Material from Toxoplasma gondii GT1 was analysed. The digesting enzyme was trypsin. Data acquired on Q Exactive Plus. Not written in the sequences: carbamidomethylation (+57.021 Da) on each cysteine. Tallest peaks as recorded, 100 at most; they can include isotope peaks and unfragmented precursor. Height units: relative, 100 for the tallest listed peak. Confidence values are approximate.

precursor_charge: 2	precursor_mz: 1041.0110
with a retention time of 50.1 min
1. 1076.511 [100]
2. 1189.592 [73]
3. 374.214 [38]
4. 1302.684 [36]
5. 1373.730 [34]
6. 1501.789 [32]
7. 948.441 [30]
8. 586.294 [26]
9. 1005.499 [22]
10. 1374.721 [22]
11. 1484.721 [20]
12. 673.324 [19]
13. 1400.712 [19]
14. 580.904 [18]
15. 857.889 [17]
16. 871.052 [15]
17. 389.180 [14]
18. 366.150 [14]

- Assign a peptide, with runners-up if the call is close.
  SPTMYQALIQFQSPDQAR
Match confidence: near certain

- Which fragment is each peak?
  374.214: y(3)
586.294: y(5)
673.324: y(6)
948.441: y(8)
1005.499: b(9)
1076.511: y(9)
1189.592: y(10)
1302.684: y(11)
1373.730: y(12)
1484.721: y(13)-NH3
1501.789: y(13)

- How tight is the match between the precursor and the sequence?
  That is an error of +1.3 ppm, since the calculated m/z is 1041.0097.

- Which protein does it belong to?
  RNA recognition motif-containing protein (TGGT1_290660, A0A125YNP2), residues 51 to 68.

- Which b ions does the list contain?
  b9.

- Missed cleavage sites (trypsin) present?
  There are none.